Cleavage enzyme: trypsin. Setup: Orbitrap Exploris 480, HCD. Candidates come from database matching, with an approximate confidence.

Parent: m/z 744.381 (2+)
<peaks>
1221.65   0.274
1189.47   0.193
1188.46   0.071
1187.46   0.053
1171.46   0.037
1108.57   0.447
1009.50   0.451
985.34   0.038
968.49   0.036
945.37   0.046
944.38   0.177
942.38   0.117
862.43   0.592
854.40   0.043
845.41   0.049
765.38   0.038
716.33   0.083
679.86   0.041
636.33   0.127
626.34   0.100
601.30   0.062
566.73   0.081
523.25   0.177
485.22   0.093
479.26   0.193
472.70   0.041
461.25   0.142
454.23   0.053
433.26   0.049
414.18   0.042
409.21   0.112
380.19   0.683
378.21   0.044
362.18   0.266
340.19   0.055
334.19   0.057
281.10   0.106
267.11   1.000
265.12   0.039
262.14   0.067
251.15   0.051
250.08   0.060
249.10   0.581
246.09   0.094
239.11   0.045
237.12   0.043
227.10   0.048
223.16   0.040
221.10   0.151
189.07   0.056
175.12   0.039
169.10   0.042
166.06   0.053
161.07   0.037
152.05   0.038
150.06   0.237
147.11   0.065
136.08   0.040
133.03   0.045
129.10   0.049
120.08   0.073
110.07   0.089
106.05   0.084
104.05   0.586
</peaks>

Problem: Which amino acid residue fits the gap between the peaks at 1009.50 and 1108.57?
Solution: Between the peaks lies a gap of 99.07, matching valine (V), for which the residue mass is 99.07.

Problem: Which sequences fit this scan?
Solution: EHIVFPEINFDK
P(correct): 99%
Lower-ranked matches: none in contention

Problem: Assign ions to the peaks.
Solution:
- Imm-H, 110.07
- Imm-F, 120.08
- y1-H2O, 129.10
- y1, 147.11
- internal HI-CO, 223.16
- internal PE, 227.10
- a2, 239.11
- b2-H2O, 249.10
- internal HI, 251.15
- y2, 262.14
- b2, 267.11
- internal PEI, 340.19
- b3-H2O, 362.18
- b3, 380.19
- internal PEIN, 454.23
- b4-H2O, 461.25
- b4, 479.26
- y4, 523.25
- internal PEINF, 601.30
- y5, 636.33
- y11++, 679.86
- internal PEINFD, 716.33
- y6, 765.38
- y7-NH3, 845.41
- y7, 862.43
- y8, 1009.50
- y9, 1108.57
- y10, 1221.65

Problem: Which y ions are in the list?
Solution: y1, y2, y4, y5, y6, y7, y8, y9, y10 and y11.

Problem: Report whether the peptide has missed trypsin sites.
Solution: None were missed.

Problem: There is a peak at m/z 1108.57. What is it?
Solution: m/z 1108.57 corresponds to y9, i.e. the last 9 residues (VFPEINFDK), charge 1+.